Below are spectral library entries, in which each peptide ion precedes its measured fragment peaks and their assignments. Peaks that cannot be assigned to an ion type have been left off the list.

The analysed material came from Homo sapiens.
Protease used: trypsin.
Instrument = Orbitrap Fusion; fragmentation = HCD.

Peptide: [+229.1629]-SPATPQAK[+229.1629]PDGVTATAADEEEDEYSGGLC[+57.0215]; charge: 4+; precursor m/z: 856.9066
[133.042, 19%] imm. C(cam); [136.075, 23%] imm. Y; [145.097, 5%] int(AT-CO); [173.091, 7%] int(AT); [179.048, 99%] y1; [202.081, 7%] int(SGG); [213.086, 4%] int(PD); [217.081, 5%] int(DE-CO)
[226.118, 8%] int(PQ); [230.169, 31%] intact tag; [241.081, 7%] int(EE-H2O); [245.076, 17%] int(DE); [259.090, 6%] int(EE); [270.108, 5%] int(PDG); [289.206, 6%] a1; [292.132, 15%] y2
[315.166, 6%] int(ATAA); [317.201, 20%] b1; [356.107, 9%] int(DEE-H2O); [369.177, 6%] int(PDGV); [374.118, 9%] int(DEE); [485.289, 13%] b3; [493.210, 4%] y5; [558.340, 6%] a4
[586.337, 39%] b4; [620.374, 100%] b8(2+); [654.411, 7%] int(PQAK[+229.1629]); [726.414, 26%] b10(2+); [754.926, 12%] b11(2+); [804.460, 26%] b12(2+); [811.450, 4%] b6; [845.978, 7%] b13-H2O(2+)
[854.984, 16%] b13(2+); [882.490, 5%] b7; [890.505, 16%] b14(2+); [932.018, 10%] b15-H2O(2+); [941.027, 12%] b15(2+); [967.539, 5%] b16-H2O(2+); [976.540, 9%] b16(2+); [1012.071, 7%] b17(2+)
[1069.585, 7%] b18(2+); [1134.093, 4%] b19(2+); [1239.756, 5%] b8
Posterior probability: 0.99

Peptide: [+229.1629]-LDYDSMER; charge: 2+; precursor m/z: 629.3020
[136.075, 14%] imm. Y; [158.092, 4%] y1-NH3; [175.118, 21%] y1; [230.170, 100%] intact tag; [315.259, 15%] a1; [343.254, 18%] b1; [430.287, 5%] a2; [458.281, 6%] b2
[522.234, 12%] y4; [593.346, 4%] a3; [736.376, 8%] b4; [800.330, 5%] y6; [823.404, 5%] b5; [954.458, 2%] b6
Posterior probability: 0.98

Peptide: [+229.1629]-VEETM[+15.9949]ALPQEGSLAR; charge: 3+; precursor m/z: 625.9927
[158.092, 8%] y1-NH3; [175.118, 39%] y1; [230.169, 84%] intact tag; [329.238, 12%] b1; [458.283, 10%] b2; [503.289, 17%] y5; [587.322, 15%] b3; [632.334, 15%] y6
[670.362, 44%] b4-H2O; [688.367, 27%] b4; [760.400, 13%] y7; [771.408, 16%] b5-CH4SO; [835.408, 20%] b5; [842.441, 19%] b6-CH4SO; [857.446, 100%] y8; [906.438, 33%] b6
Posterior probability: 0.99

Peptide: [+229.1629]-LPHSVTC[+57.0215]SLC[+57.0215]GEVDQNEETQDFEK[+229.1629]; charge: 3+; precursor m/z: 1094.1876
[133.043, 23%] imm. C(cam); [218.059, 16%] int(C[+57.0215]G); [230.170, 100%] intact tag; [235.118, 11%] int(PH); [244.093, 26%] int(DQ); [315.259, 18%] a1; [323.697, 17%] b4-H2O(2+); [332.702, 31%] b4(2+)
[343.253, 76%] b1; [347.100, 33%] int(C[+57.0215]GE); [373.232, 13%] b5-H2O(2+); [376.274, 86%] y1; [423.754, 32%] b6-H2O(2+); [432.761, 30%] b6(2+); [440.305, 12%] b2; [503.769, 14%] b7-H2O(2+)
[505.319, 58%] y2; [512.775, 19%] b7(2+); [547.286, 60%] b8-H2O(2+); [556.291, 41%] b8(2+); [577.363, 54%] b3; [603.823, 30%] b9-H2O(2+); [612.831, 15%] b9(2+); [652.386, 97%] y3
[664.397, 42%] b4; [692.849, 23%] b10(2+); [721.363, 19%] b11(2+); [735.475, 15%] a5; [745.449, 12%] b5-H2O; [763.467, 50%] b5; [767.408, 68%] y4; [785.878, 32%] b12(2+)
[864.506, 22%] b6; [878.442, 18%] y5-NH3; [895.470, 38%] y5; [996.523, 68%] y6; [1024.536, 22%] b7; [1107.538, 12%] y7-H2O; [1111.574, 17%] b8; [1125.557, 50%] y7
[1196.666, 16%] a9; [1206.642, 15%] b9-H2O; [1224.659, 25%] b9; [1236.594, 11%] y8-H2O; [1254.607, 29%] y8; [1368.646, 27%] y9; [1479.670, 17%] y10-NH3; [1570.757, 21%] b12
[1611.739, 18%] y11
Posterior probability: 0.99

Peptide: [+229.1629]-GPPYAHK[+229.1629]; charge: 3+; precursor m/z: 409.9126
[136.075, 55%] imm. Y; [181.109, 3%] int(AH-CO); [209.104, 4%] int(AH); [230.170, 80%] intact tag; [257.170, 27%] y2(2+); [287.191, 40%] b1; [376.275, 100%] y1; [384.245, 21%] b2
[422.746, 3%] y5(2+); [513.335, 20%] y2; [584.373, 12%] y3; [616.364, 14%] a4; [644.353, 20%] b4; [687.402, 10%] a5; [715.394, 10%] b5
Posterior probability: 0.99